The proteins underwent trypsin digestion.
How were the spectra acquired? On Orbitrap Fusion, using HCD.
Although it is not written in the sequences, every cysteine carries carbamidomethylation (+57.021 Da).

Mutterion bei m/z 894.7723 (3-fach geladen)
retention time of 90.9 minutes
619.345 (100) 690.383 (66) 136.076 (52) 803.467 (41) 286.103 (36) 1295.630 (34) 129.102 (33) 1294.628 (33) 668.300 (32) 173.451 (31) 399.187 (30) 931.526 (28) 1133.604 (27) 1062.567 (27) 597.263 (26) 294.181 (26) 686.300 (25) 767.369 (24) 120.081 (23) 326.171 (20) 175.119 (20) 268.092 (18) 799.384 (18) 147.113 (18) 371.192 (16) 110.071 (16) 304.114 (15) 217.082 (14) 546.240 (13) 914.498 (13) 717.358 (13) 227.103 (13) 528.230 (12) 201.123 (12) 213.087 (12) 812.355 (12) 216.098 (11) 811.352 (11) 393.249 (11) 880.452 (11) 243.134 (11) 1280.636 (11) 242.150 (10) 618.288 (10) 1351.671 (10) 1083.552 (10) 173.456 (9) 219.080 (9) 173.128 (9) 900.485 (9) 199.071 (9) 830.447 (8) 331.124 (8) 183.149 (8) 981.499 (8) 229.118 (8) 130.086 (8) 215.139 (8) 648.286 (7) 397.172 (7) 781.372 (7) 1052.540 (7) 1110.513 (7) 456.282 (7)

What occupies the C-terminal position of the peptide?
The residue is lysine (K).

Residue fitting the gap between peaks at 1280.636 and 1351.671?
The separation is 71.035, consistent with alanine (A) at residue mass 71.037.

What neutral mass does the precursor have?
From (m/z − 1.00728) × 3 we get 2681.295 Da.

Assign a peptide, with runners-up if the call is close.
DTSIEGTIGGGTLEAM(+15.99)AMQLAPEVFK
Assignment confidence: 99%

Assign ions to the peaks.
619.345,y5
690.383,y6
803.467,y7
286.103,b3-H2O
129.102,y1-H2O
399.187,b4-H2O
931.526,y8
1133.604,y10
1062.567,y9
294.181,y2
686.300,b7-H2O
120.081,imm(F)
326.171,internal PEV
799.384,b8-H2O
147.113,y1
304.114,b3
217.082,b2
546.240,b5
914.498,y8-NH3
227.103,internal PE
528.230,b5-H2O
201.123,internal SI
216.098,internal GGT
393.249,y3
243.134,internal IE
1280.636,y11
242.150,internal QL
1351.671,y12
219.080,internal AM(+15.99)
173.128,internal SI-CO
199.071,b2-H2O
229.118,internal EV
130.086,y1-NH3
215.139,internal TI

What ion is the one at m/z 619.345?
Identity of m/z 619.345: y5 - the last 5 residues (PEVFK), charge 1+.

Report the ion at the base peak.
The peak at m/z 619.345 is the ion y5, which here means the last 5 residues (PEVFK), charge 1+.